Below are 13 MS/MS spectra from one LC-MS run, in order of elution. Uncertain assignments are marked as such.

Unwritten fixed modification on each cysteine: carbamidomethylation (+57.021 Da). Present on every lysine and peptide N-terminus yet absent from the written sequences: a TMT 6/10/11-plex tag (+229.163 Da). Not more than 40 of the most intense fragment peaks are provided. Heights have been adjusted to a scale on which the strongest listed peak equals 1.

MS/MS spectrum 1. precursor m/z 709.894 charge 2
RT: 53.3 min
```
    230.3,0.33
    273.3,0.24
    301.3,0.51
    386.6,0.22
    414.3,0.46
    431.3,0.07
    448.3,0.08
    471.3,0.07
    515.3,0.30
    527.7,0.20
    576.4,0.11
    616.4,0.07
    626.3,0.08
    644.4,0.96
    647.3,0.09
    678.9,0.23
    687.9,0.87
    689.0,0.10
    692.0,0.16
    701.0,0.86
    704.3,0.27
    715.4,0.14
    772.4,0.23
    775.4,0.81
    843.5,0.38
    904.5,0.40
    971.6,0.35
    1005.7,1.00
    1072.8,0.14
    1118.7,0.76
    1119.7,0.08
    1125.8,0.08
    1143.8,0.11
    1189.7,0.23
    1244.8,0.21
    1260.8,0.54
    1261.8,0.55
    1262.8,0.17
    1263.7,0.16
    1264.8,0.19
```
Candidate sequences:
1) ALTEAGAQTATR - confident, 99%
Matched intensity: 69% | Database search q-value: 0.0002 | Observed mass: 1417.773 Da | Residues the ladder does not order: none
Labelled peaks: 273.3 (a(1)), 301.3 (b(1)), 414.3 (b(2)), 431.3 (y(4)-NH3), 448.3 (y(4)), 515.3 (b(3)), 576.4 (y(5)), 616.4 (a(4)), 626.3 (b(4)-H2O), 644.4 (b(4)), 647.3 (y(6)), 701.0 (p-H2O++), 704.3 (y(7)), 715.4 (b(5)), 772.4 (b(6)), 775.4 (y(8)), 843.5 (b(7)), 904.5 (y(9)), 971.6 (b(8)), 1005.7 (y(10)), 1072.8 (b(9)), 1118.7 (y(11)), 1119.7 (y(11) isotope), 1125.8 (b(10)-H2O), 1143.8 (b(10)), 1244.8 (b(11))

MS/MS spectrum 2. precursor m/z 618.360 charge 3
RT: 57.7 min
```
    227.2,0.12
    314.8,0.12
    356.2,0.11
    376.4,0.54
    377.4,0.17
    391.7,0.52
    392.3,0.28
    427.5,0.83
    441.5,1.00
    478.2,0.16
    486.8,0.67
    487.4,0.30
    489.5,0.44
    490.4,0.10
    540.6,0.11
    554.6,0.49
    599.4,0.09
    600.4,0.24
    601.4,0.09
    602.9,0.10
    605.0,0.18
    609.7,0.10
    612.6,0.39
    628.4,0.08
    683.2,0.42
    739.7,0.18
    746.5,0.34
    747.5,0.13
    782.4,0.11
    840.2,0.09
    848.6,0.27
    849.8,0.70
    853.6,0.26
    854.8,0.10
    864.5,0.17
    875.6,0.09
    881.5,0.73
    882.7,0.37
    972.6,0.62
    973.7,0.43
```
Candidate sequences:
1) RQNPGVPEEQLK - confident, 99%
Matched intensity: 68% | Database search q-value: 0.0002 | Observed mass: 1852.058 Da | Residues the ladder does not order: R1-N3, P4-G5, E9-Q10
Labelled peaks: 314.8 (b(3)++), 376.4 (y(1)), 377.4 (y(1) isotope), 391.7 (b(5)++), 441.5 (b(6)++), 486.8 (y(6)++), 489.5 (y(2)), 490.4 (y(2) isotope), 554.6 (b(8)++), 599.4 (y(3)-H2O), 600.4 (a(3) or y(3)-NH3), 612.6 (p-H2O+++), 628.4 (b(3)), 683.2 (b(10)++), 739.7 (b(11)++), 746.5 (y(4)), 747.5 (y(4) isotope), 782.4 (b(5)), 875.6 (y(5)), 881.5 (b(6)), 882.7 (b(6) isotope), 972.6 (y(6)), 973.7 (y(6) isotope)

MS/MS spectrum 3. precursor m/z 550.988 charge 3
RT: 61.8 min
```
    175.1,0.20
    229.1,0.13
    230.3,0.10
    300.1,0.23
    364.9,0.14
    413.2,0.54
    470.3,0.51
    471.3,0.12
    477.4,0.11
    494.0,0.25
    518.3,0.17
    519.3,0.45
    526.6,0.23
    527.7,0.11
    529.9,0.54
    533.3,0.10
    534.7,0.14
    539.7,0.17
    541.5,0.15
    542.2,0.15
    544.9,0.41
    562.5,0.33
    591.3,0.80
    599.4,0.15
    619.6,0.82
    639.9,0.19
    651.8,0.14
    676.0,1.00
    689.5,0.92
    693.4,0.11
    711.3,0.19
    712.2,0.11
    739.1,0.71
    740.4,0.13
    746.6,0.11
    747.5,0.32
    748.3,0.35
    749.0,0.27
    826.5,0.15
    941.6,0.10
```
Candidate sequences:
1) GGPIRDQVEPVVR - confident, 99%
Matched intensity: 43% | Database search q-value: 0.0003 | Observed mass: 1649.942 Da | Residues the ladder does not order: G1-R5
Labelled peaks: 175.1 (y(1)), 300.1 (y(5)++), 413.2 (a(3) or b(6)++), 470.3 (y(4)), 477.4 (b(7)++), 544.9 (p-H2O+++), 591.3 (b(9)++), 599.4 (y(5)), 639.9 (b(10)++), 689.5 (b(11)++), 693.4 (b(5)-NH3), 739.1 (b(12)++), 826.5 (y(7)), 941.6 (y(8))

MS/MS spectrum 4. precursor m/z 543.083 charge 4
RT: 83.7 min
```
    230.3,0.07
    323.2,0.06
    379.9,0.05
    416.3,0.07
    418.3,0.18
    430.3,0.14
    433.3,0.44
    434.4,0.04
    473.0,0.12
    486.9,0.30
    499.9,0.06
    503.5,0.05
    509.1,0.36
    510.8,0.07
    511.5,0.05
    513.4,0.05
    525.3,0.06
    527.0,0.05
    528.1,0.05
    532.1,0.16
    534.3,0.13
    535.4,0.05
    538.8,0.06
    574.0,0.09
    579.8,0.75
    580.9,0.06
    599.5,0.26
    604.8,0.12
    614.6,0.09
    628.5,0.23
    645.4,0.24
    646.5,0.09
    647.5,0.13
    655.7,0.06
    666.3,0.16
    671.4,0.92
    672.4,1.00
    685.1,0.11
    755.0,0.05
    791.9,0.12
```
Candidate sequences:
1) KNGTLPWLRPDGK - confident, 99%
Matched intensity: 46% | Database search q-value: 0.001 | Observed mass: 2168.303 Da | Residues the ladder does not order: N2-G3, P6-W7, P10-D11, G12-K13
Labelled peaks: 323.2 (y(4)++), 379.9 (b(3)++), 416.3 (y(2)-NH3), 430.3 (b(4)++), 433.3 (y(2)), 434.4 (y(2) isotope), 486.9 (b(5)++), 509.1 (b(9)+++), 538.8 (p-H2O++++), 579.8 (b(11)+++), 599.5 (y(8)++), 628.5 (b(7)++), 645.4 (y(4)), 646.5 (y(4) isotope), 685.1 (b(8)++), 791.9 (y(12)++)

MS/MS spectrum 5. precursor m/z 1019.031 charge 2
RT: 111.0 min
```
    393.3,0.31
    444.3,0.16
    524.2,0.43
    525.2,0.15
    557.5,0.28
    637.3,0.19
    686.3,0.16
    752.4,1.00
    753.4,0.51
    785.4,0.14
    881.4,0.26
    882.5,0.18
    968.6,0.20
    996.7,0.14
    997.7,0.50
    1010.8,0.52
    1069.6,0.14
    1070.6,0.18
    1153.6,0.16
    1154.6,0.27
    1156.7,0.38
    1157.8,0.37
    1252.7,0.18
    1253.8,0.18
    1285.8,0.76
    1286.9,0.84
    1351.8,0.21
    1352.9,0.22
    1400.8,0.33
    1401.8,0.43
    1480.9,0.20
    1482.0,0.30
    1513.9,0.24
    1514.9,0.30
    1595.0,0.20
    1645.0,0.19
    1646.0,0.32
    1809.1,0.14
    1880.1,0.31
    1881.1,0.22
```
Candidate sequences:
1) YMIDESGQVVEITPAR - confident, 99%
Matched intensity: 57% | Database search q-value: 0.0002 | Observed mass: 2036.047 Da | Residues the ladder does not order: G7-Q8, T13-R16
Labelled peaks: 393.3 (b(1)), 444.3 (y(4)), 524.2 (b(2)), 525.2 (b(2) isotope), 557.5 (y(5)), 637.3 (b(3)), 686.3 (y(6)), 752.4 (b(4)), 753.4 (b(4) isotope), 785.4 (y(7)), 881.4 (b(5)), 882.5 (b(5) isotope), 968.6 (b(6)), 1069.6 (y(10)), 1153.6 (b(8)), 1156.7 (y(11)), 1252.7 (b(9)), 1285.8 (y(12)), 1351.8 (b(10)), 1352.9 (b(10) isotope), 1400.8 (y(13)), 1480.9 (b(11)), 1513.9 (y(14)), 1645.0 (y(15))

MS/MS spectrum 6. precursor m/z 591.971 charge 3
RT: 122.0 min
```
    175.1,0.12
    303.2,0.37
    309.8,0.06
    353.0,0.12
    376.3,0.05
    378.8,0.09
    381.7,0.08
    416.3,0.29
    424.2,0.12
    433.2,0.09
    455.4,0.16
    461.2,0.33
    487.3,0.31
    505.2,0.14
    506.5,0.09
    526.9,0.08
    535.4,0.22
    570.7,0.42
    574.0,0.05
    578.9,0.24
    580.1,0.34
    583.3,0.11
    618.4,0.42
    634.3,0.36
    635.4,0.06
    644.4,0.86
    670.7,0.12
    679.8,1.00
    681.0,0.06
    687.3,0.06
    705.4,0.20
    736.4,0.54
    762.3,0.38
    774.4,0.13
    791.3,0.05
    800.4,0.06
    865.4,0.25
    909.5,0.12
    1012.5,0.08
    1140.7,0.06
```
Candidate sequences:
1) GFALSCFQM[+15.9949]ALQR - confident, 99%
Matched intensity: 83% | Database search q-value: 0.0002 | Observed mass: 1772.891 Da | Residues the ladder does not order: G1-A3
Labelled peaks: 175.1 (y(1)), 303.2 (y(2)), 309.8 (b(4)++), 381.7 (y(6)++), 416.3 (y(3)), 424.2 (b(6)-H2O++), 433.2 (b(6)++), 455.4 (y(7)++), 487.3 (y(4)), 505.2 (b(3)), 535.4 (y(8)++), 570.7 (b(8)++), 578.9 (y(9)++), 618.4 (b(4)), 634.3 (y(5)), 644.4 (b(9)++), 670.7 (y(11)++ or b(10)-H2O++), 679.8 (b(10)++), 687.3 (b(5)-H2O), 705.4 (b(5)), 736.4 (b(11)++), 762.3 (y(6)), 791.3 (b(12)-H2O++), 800.4 (b(12)++), 865.4 (b(6)), 909.5 (y(7)), 1012.5 (b(7)), 1140.7 (b(8))

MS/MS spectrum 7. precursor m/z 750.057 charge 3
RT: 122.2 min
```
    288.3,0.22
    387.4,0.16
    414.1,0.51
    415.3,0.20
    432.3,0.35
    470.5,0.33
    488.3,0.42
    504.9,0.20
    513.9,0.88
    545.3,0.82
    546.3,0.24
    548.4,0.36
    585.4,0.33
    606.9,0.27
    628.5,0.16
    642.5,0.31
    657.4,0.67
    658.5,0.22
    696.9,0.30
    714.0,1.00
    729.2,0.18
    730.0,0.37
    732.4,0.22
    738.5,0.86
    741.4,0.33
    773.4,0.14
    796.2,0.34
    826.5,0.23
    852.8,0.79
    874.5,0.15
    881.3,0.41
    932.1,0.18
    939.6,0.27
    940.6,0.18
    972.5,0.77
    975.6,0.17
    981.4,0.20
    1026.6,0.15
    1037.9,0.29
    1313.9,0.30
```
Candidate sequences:
1) MAPPEALSSCTTDIGTVLR - confident, 99%
Matched intensity: 55% | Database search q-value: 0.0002 | Observed mass: 2247.149 Da | Residues the ladder does not order: M1-A2, P3-A6, S9-C10, T16-V17
Labelled peaks: 288.3 (y(2)), 387.4 (y(3) or y(7)++), 432.3 (b(2)), 488.3 (y(4)), 513.9 (b(8)++), 545.3 (y(5)), 546.3 (y(5) isotope), 548.4 (b(9)-H2O++), 628.5 (b(10)-H2O++), 658.5 (y(6)), 738.5 (b(12)++), 773.4 (y(7)), 796.2 (b(13)++), 826.5 (b(6)), 852.8 (b(14)++), 874.5 (y(8)), 881.3 (b(15)++), 939.6 (b(7)), 940.6 (b(7) isotope), 975.6 (y(9)), 981.4 (b(17)++), 1026.6 (b(8)), 1037.9 (b(18)++)

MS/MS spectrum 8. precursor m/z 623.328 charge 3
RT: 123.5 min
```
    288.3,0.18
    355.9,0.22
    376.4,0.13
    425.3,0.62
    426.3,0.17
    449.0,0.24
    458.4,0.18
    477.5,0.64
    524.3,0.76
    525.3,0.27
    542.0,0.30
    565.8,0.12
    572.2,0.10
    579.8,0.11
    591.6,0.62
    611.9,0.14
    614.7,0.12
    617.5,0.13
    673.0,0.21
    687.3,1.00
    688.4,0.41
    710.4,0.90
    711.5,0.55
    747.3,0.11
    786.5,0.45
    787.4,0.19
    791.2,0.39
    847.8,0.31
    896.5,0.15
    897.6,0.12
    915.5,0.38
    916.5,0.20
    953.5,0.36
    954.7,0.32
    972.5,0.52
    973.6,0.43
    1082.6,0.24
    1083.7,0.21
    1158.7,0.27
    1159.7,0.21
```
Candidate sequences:
1) IDNDVEGWWVHLR - confident, 99%
Matched intensity: 83% | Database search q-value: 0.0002 | Observed mass: 1866.962 Da | Residues the ladder does not order: I1-N3
Labelled peaks: 288.3 (y(2)), 425.3 (y(3)), 426.3 (y(3) isotope), 449.0 (y(6)++), 458.4 (b(2) or b(6)++), 477.5 (y(7)++), 524.3 (y(4)), 525.3 (y(4) isotope), 542.0 (y(8)++), 572.2 (b(3)), 579.8 (b(8)++), 591.6 (y(9)++), 617.5 (p-H2O+++), 673.0 (b(9)++), 687.3 (b(4)), 688.4 (b(4) isotope), 710.4 (y(5)), 786.5 (b(5)), 787.4 (b(5) isotope), 791.2 (b(11)++), 847.8 (b(12)++), 896.5 (y(6)), 915.5 (b(6)), 916.5 (b(6) isotope), 953.5 (y(7)), 972.5 (b(7)), 1082.6 (y(8)), 1083.7 (y(8) isotope), 1158.7 (b(8)), 1159.7 (b(8) isotope)

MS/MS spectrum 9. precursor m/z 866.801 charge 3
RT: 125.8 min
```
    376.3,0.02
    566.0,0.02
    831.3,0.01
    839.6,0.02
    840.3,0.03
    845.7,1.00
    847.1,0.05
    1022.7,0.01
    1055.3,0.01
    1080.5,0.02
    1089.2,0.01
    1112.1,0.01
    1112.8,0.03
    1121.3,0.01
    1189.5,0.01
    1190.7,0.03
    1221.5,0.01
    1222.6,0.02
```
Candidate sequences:
1) ETANM[+15.9949]VSFLTEVVGIRDDK - tentative, 60%
2) other - tentative, 40%
Observed mass: 2597.381 Da
Labelled peaks: 376.3 (y(1)), 845.7 (y(13)-H2O++)

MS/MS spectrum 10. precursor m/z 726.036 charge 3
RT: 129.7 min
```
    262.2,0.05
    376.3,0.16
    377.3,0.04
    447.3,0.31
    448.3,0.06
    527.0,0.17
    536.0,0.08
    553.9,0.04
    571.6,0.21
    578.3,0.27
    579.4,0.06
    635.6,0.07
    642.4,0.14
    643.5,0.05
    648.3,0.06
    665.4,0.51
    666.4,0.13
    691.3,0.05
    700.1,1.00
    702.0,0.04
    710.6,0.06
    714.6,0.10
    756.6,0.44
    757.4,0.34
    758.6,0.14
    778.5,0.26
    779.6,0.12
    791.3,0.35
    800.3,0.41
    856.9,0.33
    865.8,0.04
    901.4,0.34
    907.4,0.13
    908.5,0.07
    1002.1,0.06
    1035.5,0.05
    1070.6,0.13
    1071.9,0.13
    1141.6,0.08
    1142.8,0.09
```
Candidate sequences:
1) IWLDPSEAQEISMANSR - confident, 99%
Matched intensity: 78% | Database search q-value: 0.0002 | Observed mass: 2175.086 Da | Residues the ladder does not order: I1-L3, P5-E7, S16-R17
Labelled peaks: 262.2 (y(2)), 376.3 (y(3)), 377.3 (y(3) isotope), 447.3 (y(4)), 448.3 (y(4) isotope), 536.0 (b(7)++), 553.9 (y(10)++), 571.6 (b(8)++), 578.3 (y(5)), 579.4 (y(5) isotope), 635.6 (b(9)++), 642.4 (b(3)), 643.5 (b(3) isotope), 648.3 (y(6)-NH3), 665.4 (y(6)), 666.4 (y(6) isotope), 700.1 (b(10)++), 710.6 (y(13)++), 756.6 (b(11)++), 778.5 (y(7)), 779.6 (y(7) isotope), 791.3 (b(12)-H2O++), 800.3 (b(12)++), 901.4 (b(14)++), 907.4 (y(8)), 1035.5 (y(9)), 1070.6 (b(7)), 1141.6 (b(8))

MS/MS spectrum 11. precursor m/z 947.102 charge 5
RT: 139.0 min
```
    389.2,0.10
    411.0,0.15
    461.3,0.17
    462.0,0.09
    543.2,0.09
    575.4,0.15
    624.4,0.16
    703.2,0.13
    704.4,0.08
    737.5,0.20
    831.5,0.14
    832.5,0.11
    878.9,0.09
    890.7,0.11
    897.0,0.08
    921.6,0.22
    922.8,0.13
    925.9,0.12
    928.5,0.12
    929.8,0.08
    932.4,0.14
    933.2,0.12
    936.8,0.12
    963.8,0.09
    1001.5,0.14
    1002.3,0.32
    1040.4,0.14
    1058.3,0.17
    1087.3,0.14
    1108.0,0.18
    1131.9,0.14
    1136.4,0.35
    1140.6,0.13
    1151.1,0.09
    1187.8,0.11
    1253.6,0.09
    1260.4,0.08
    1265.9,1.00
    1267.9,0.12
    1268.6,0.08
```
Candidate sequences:
1) APILITTPM[+15.9949]VQSM[+15.9949]KPGSVIVDLASETGGNCQLTQQGETIR - tentative, 60%
2) other - tentative, 40%
Observed mass: 4730.474 Da
Labelled peaks: 389.2 (y(3)), 575.4 (y(5)), 624.4 (b(4)), 703.2 (y(6)), 704.4 (y(6) isotope), 737.5 (b(5)), 831.5 (y(7)), 921.6 (b(7)-H2O), 922.8 (b(7)-H2O isotope), 932.4 (y(8)), 1001.5 (b(14)++), 1108.0 (y(29)+++), 1268.6 (b(20)-H2O++)

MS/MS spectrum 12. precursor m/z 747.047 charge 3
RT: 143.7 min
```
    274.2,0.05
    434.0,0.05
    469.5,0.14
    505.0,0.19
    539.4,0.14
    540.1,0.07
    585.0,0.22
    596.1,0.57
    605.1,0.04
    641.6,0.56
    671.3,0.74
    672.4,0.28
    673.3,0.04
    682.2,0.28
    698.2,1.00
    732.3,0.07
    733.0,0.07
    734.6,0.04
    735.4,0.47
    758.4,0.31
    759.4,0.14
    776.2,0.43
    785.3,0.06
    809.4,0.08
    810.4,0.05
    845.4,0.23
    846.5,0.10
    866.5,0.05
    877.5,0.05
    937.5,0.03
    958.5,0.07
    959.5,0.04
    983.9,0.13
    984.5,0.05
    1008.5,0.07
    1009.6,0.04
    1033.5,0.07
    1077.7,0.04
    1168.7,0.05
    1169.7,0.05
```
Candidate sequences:
1) MFAGVMAACLLSSPGNEVR - confident, 99%
Matched intensity: 75% | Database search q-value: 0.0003 | Observed mass: 2238.119 Da | Residues the ladder does not order: M1-V5, M6-A7, P14-E17, V18-R19
Labelled peaks: 274.2 (y(2)), 469.5 (b(7)++), 505.0 (b(8)++), 585.0 (b(9)++), 641.6 (b(10)++), 671.3 (y(6)), 672.4 (y(6) isotope), 698.2 (b(11)++), 732.3 (b(12)-H2O++), 735.4 (b(5)), 758.4 (y(7)), 759.4 (y(7) isotope), 776.2 (b(13)-H2O++), 845.4 (y(8)), 846.5 (y(8) isotope), 937.5 (b(7)), 958.5 (y(9)), 959.5 (y(9) isotope), 983.9 (b(17)++), 1008.5 (b(8)), 1009.6 (b(8) isotope), 1168.7 (b(9))

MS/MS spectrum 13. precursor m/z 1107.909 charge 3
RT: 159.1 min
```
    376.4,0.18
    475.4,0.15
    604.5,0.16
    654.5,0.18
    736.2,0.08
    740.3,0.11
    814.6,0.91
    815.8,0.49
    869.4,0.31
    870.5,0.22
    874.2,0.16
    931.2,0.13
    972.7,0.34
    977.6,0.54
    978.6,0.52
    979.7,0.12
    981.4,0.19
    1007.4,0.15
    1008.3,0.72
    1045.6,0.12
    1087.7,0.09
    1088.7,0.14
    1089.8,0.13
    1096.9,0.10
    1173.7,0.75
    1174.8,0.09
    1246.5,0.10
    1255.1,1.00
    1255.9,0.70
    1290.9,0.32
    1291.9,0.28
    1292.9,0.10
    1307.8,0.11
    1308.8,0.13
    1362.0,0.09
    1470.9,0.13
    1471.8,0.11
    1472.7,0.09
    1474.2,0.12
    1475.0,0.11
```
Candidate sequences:
1) EYAFEPNNLYFELTAGQQYPIEVK - fairly confident, 90%
Matched intensity: 43% | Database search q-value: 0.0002 | Observed mass: 3320.705 Da | Residues the ladder does not order: E1-F4, P6-L9, F11-E12, L13-T14, G16-Q18, P20-I21
Labelled peaks: 376.4 (y(1)), 475.4 (y(2)), 604.5 (y(3)), 736.2 (b(10)++), 740.3 (b(4)), 814.6 (y(5)), 869.4 (b(5)), 874.2 (b(12)++), 977.6 (y(6)), 981.4 (b(14)++), 1008.3 (y(15)++), 1087.7 (y(7)-H2O), 1088.7 (y(7)-NH3), 1290.9 (y(9)), 1307.8 (b(9)), 1362.0 (y(10)), 1470.9 (b(10)), 1471.8 (b(10) isotope)

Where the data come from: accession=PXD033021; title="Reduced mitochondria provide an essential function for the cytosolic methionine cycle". The sample originates from Paratrimastix pyriformis. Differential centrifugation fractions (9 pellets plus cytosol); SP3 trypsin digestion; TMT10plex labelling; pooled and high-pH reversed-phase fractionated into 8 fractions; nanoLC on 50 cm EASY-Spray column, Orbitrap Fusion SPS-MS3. Recorded for this sample: material: cells; tmt channels: differential centrifugation subcellular fractions (LOPIT). Cleaved with trypsin. Fragmentation by CID; spectra measured on Orbitrap Fusion. The fragment scans are low resolution (about ±0.5 m/z).